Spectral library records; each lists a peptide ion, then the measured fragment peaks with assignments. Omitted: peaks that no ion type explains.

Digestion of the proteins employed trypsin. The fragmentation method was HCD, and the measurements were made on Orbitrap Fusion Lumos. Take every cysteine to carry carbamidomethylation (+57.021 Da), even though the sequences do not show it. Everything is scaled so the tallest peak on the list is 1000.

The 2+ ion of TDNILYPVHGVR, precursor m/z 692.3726
110.071 | 210 (Imm-H)
136.076 | 246 (Imm-Y)
175.119 | 161 (y1+)
195.088 | 74 (internal HG)
200.139 | 304 (internal NI-CO)
202.082 | 138 (internal DN-CO)
217.082 | 191 (b2+)
228.134 | 139 (internal NI)
230.077 | 73 (internal DN)
331.125 | 559 (b3+)
331.209 | 76 (y3+)
416.215 | 203 (a4+)
444.210 | 280 (b4+)
468.269 | 69 (y4+)
557.296 | 97 (b5+)
647.366 | 63 (y6-NH3+)
664.390 | 1000 (y6+)
827.453 | 805 (y7+)
940.537 | 665 (y8+)
1053.623 | 69 (y9+)
Certainty: 0.99